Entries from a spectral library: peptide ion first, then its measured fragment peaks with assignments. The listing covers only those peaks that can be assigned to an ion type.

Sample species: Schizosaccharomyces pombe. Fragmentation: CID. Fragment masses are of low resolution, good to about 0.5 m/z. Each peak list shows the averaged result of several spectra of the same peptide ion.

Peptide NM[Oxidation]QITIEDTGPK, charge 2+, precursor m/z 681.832
262.00 108 b2
373.10 48 b3-17
390.00 117 b3
402.20 75 y4
486.20 70 b4-17
503.30 284 b4
517.10 144 y5
586.20 45 b5-18
587.20 81 b5-17
646.30 527 y6
647.40 124 y6 M+1
673.10 202 precursor-18^2+
717.30 31 b6
759.50 235 y7
842.40 31 y8-18
846.40 48 b7
860.30 999 y8
973.40 239 y9
974.40 118 y9 M+1
1062.50 25 b9
1084.60 119 y10-17
1085.50 24 y10-17 M+1
1101.50 299 y10
1102.60 97 y10 M+1
Assignment confidence: confident

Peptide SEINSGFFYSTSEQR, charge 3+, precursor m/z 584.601
217.10 279 b2
303.20 238 y2
432.20 421 y3
435.80 240 y7^2+
509.40 441 y8^2+
519.20 781 y4
520.30 171 y4 M+1
523.30 409 b9^2+
566.50 999 b10^2+
620.20 446 y5
707.40 808 y6
708.50 169 y6 M+1
711.80 256 y12^2+
735.30 483 b7
736.20 139 b7 M+1
768.40 746 y13^2+
870.40 270 y7
882.30 404 b8
Assignment confidence: confident

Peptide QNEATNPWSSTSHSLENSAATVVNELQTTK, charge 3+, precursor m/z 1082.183
833.40 400 y7
834.50 170 y7 M+1
876.50 76 b16-18^2+
932.50 999 y8
933.60 434 y8 M+1
942.90 154 b17^2+
1021.30 195 b19^2+
1031.40 386 y9
1032.60 69 y9 M+1
1048.00 262 b20-18^2+
1132.60 293 y10
1133.70 166 y10 M+1
1152.70 98 y22^2+
1157.00 358 b22^2+
1203.50 347 y11
1204.70 139 y11 M+1
1206.70 235 b23^2+
1274.60 107 y12
1294.40 271 y24^2+
1351.20 114 y25^2+
1385.00 355 b26^2+
1423.50 44 b13-17
1448.80 164 b27^2+
1541.20 171 b29-17^2+ or b29-18^2+
1549.90 367 b29^2+
Assignment confidence: confident

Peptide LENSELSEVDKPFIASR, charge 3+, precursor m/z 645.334
215.20 37 a2
243.30 50 b2
555.30 24 b5-18
573.40 33 b5
613.90 26 b11-18^2+
624.70 117 y11^2+
681.30 134 y12^2+
690.50 48 y6
746.20 88 y13^2+
789.60 164 y14^2+
818.50 28 y7
846.70 999 y15^2+
911.20 82 y16^2+
1014.70 32 y9-18
Assignment confidence: confident

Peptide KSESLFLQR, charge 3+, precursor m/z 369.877
120.10 124 immonium F
175.20 35 y1
208.70 205 y3^2+
216.10 36 b2
273.30 92 b5^2+
282.20 838 y4^2+
303.20 366 y2
345.30 21 b3
346.60 593 b6^2+
403.30 318 b7^2+
416.20 971 y3
417.30 78 y3 M+1
432.30 125 b4
545.30 999 b5
546.30 102 b5 M+1
563.40 486 y4
564.30 65 y4 M+1
692.30 286 b6
693.40 36 b6 M+1
Assignment confidence: confident

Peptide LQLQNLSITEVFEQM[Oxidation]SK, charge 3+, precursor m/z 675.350
381.20 266 y3
393.30 127 y6^2+
509.20 291 y4
510.20 82 y4 M+1
557.70 134 y9^2+
562.00 548 b10-18^2+
570.70 279 b10^2+
620.50 757 b11^2+
638.20 573 y5
710.40 405 b6
711.50 147 b6 M+1
758.60 89 b13^2+
785.30 999 y6
786.40 313 y6 M+1
822.40 57 b14^2+
884.30 359 y7
886.90 66 b15-18^2+
896.40 282 b15^2+
910.40 258 b8
930.40 122 b16-18^2+
939.40 217 b16^2+
1114.50 118 y9
1140.50 383 b10
1141.40 129 b10 M+1
Assignment confidence: confident